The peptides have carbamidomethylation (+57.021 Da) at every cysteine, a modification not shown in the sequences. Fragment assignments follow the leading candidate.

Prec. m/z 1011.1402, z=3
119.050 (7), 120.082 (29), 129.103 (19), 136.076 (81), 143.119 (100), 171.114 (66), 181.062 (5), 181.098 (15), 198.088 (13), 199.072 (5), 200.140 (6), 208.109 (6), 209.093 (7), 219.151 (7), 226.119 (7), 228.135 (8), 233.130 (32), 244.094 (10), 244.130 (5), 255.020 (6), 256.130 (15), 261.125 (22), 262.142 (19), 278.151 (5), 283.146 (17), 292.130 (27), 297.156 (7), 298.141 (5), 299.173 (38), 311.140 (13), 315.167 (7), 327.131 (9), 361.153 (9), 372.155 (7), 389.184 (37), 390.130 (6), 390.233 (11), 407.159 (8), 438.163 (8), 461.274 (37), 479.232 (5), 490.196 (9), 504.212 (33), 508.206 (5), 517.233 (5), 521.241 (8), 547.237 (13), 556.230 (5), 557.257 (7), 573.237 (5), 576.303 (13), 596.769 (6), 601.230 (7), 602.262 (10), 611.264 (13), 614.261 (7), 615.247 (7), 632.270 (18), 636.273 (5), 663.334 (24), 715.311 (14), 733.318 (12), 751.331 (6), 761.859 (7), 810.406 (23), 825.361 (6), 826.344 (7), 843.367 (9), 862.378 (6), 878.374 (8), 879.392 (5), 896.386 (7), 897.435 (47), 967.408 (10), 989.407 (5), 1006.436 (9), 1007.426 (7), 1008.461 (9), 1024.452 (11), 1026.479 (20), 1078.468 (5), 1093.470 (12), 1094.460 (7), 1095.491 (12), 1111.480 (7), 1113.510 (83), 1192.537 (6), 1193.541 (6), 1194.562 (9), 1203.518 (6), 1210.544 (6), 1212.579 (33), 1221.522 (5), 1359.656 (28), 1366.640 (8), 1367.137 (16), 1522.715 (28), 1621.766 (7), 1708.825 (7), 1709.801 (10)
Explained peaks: {"Imm-F": 120.082, "y1-H2O": 129.103, "Imm-Y": 136.076, "a2": 143.119, "b2": 171.114, "int(AK)": 200.140, "int(QP)": 226.119, "int(VQ)": 228.135, "int(PY-CO)": 233.130, "int(QD)": 244.094, "y2-H2O": 244.130, "int(PY)": 261.125, "y2": 262.142, "int(YF-CO)": 283.146, "int(YQ)": 292.130, "int(QSV-H2O)": 297.156, "b3": 299.173, "int(YF)": 311.140, "int(QSV)": 315.167, "int(QDQ)": 372.155, "int(QPY)": 389.184, "y3": 390.233, "int(YQD)": 407.159, "y4": 461.274, "int(PYQD)": 504.212, "int(DQTY)": 508.206, "int(QTYQ)": 521.241, "y10 2+": 557.257, "y5": 576.303, "int(PYQDQ)": 632.270, "y6": 663.334, "int(PYQDQT)": 733.318, "y13 2+": 761.859, "y7": 810.406, "y8": 897.435, "y9-H2O": 1008.461, "y9": 1026.479, "y10-H2O": 1095.491, "y10": 1113.510, "b10": 1194.562, "y11": 1212.579, "y12": 1359.656, "y23 2+": 1366.640, "y23 2+ M+1": 1367.137, "y13": 1522.715, "y14": 1621.766, "y15": 1708.825}
Possible identities:
  AVQPYQDQTYQSVYFVSESFSDAKDK with an M+1 precursor	30%
  AVQPYQDQ[Deamidated]TYQSVYFVSESFSDAKDK	25%
  AVQPYQ[Deamidated]DQTYQSVYFVSESFSDAKDK	20%
  AVQPYQDQTYQ[Deamidated]SVYFVSESFSDAKDK	10%
Protein match: Tyrosine 3-monooxygenase (TH, P07101)

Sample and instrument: This one is from Homo sapiens. MS2 fragmentation method: HCD.